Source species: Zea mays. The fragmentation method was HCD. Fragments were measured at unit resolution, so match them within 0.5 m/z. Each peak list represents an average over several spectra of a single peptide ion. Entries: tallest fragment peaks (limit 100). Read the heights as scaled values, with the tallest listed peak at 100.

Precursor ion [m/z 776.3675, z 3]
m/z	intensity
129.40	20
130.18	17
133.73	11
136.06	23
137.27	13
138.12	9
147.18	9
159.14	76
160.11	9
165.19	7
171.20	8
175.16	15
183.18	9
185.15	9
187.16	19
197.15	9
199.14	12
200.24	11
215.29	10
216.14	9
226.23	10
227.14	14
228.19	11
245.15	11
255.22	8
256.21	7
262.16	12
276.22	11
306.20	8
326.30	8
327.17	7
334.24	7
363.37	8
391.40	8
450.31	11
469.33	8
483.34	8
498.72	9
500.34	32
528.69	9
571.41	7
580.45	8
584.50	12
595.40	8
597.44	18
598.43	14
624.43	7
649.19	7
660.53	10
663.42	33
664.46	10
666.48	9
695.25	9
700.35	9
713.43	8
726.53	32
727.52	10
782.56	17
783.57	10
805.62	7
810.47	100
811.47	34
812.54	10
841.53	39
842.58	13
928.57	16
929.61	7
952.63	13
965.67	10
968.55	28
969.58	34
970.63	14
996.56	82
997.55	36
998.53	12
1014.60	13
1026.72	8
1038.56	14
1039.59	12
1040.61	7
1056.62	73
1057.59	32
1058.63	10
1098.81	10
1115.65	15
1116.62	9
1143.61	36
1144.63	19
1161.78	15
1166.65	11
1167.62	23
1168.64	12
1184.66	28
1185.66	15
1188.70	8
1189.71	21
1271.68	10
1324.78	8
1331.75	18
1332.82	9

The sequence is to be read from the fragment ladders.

Precursor m/z 776.3675 at 3+ works out to 2326.081 Da neutral mass.

From a start of water plus a proton (19.018), the y ions read from the C-terminal end:
y1 147.18: +128.16 = K/Q
y3 450.31: +303.13 = tentatively F + R, or M(+15.99) + R, order unknown
y4 597.44: +147.13 = F
y5 726.53: +129.09 = E
y6 841.53: +115.00 = D
y7 969.58: +128.05 = K/Q
y8 1056.62: +87.04 = S
y9 1184.66: +128.04 = K/Q
y10 1331.75: +147.09 = F
Remaining mass between the last y ion and MH+: 995.34 = an unassigned stretch

b ions: N-terminus first, starting mass one proton (1.007):
b ion 500.34: +499.33 = an unassigned stretch
b ion 663.42: +163.08 = Y
b ion 810.47: +147.05 = F
b ion 996.56: +186.09 = W
b ion 1143.61: +147.05 = F
b ion 1271.68: +128.07 = K/Q

Result: <gap 499.33>YFWF(K/Q)S(K/Q)DEF<gap 303.13>(K/Q), incomplete where a mass is shown.

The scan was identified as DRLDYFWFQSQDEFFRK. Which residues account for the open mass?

The gap of 499.33 is DRLD, calculated 499.239.
The gap of 303.13 is FR, calculated 303.170.
Calculated mass 2326.081 Da; observed 2326.081 Da.

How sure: confident
Annotation: 136.06 [immonium Y] | 147.18 [y(1)] | 159.14 [immonium W] | 255.22 [b(2)-NH3] | 450.31 [y(3)] | 483.34 [b(4)-NH3] | 500.34 [b(4)] | 580.45 [y(4)-NH3] | 597.44 [y(4)] | 663.42 [b(5)] | 664.46 [b(5) iso1] | 666.48 [y(10)++] | 726.53 [y(5)] | 727.52 [y(5) iso1] | 810.47 [b(6)] | 811.47 [b(6) iso1] | 841.53 [y(6)] | 842.58 [y(6) iso1] | 968.55 [a(7)] | 969.58 [y(7)] | 970.63 [y(7) iso1] | 996.56 [b(7)] | 997.55 [b(7) iso1] | 1056.62 [y(8)] | 1057.59 [y(8) iso1] | 1143.61 [b(8)] | 1144.63 [b(8) iso1] | 1167.62 [y(9)-NH3] | 1168.64 [y(9)-NH3 iso1] | 1184.66 [y(9)] | 1185.66 [y(9) iso1] | 1271.68 [b(9)] | 1331.75 [y(10)] | 1332.82 [y(10) iso1]